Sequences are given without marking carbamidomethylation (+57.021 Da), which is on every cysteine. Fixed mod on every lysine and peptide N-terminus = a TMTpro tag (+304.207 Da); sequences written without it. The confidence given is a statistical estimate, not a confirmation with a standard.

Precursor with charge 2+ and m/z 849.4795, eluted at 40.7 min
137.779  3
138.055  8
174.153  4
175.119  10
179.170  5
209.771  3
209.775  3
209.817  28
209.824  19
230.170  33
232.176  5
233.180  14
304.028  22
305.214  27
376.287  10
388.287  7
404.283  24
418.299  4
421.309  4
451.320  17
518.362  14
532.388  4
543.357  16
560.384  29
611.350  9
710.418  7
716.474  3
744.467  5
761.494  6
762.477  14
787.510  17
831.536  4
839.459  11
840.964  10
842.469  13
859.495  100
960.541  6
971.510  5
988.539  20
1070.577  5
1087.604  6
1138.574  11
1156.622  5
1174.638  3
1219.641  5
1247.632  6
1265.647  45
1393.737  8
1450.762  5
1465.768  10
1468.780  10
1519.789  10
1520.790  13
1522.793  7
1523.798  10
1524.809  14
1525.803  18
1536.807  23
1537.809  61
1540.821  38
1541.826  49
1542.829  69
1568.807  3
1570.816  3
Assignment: VRPSDEVCK
Reliability: very high, 99%
Theoretical neutral mass: 1696.9427 Da
Error: +1.0 ppm
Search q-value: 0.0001
From protein: Cystathionine beta-synthase (Cbs, P32232)
Species: Rattus norvegicus
Interpreted peaks:
305.214 → tag ion
376.287 → a1
404.283 → b1
451.320 → y1
532.388 → a2
543.357 → b2-NH3
560.384 → b2
611.350 → y2
710.418 → y3
716.474 → a4
744.467 → b4
839.459 → y4
840.964 → prec-NH3++
842.469 → b5-NH3
859.495 → b5
960.541 → a6
971.510 → b6-NH3
988.539 → b6
1070.577 → b7-NH3
1087.604 → b7
1138.574 → y7
1219.641 → a8
1247.632 → b8

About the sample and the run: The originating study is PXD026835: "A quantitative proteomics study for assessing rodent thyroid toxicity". The sample was taken from Rattus norvegicus. Conditions of this sample: strain: Wistar (RjHan:WI), male; material: liver; fraction: 2. Protease: trypsin. The spectra come from Q Exactive HF, and fragmentation was by HCD.